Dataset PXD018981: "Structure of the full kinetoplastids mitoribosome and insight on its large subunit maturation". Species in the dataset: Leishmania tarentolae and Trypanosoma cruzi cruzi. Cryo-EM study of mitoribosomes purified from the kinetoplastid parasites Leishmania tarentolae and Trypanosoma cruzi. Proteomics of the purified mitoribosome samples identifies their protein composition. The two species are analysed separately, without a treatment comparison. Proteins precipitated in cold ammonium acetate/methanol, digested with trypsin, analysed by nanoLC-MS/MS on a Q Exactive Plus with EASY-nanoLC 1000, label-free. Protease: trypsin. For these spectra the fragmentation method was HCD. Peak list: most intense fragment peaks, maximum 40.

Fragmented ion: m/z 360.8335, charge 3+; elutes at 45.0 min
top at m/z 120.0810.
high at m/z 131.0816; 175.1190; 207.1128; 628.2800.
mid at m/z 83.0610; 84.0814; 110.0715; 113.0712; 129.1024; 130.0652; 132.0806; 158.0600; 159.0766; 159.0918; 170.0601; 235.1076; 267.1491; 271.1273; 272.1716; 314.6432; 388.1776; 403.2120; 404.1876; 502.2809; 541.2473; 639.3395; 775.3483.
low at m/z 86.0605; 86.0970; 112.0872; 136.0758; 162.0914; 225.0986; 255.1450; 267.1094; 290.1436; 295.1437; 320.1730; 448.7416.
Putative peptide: ASFFSHNDR
ID confidence: 0.99
Mods: none; Formula: C47H65N15O15; Precursor mass error: +0.2 ppm; Intensity explained: 69%; Protein match: [acyl-carrier-protein] S-malonyltransferase (LtaPh_3535100, A0A640KTC9); Location: 506-514
Labelled peaks: 110.0715 Imm-H, 112.0872 Imm-R-NH3, 120.0810 Imm-F, 131.0816 a2, 159.0766 b2, 175.1190 y1, 207.1128 int SF-CO, 225.0986 int SH, 235.1076 int SF, 267.1491 int FF-CO, 271.1273 y4^2+, 290.1436 y2, 295.1437 int FF, 314.6432 y5^2+, 388.1776 y6^2+, 404.1876 y3, 541.2473 y4, 628.2800 y5, 775.3483 y6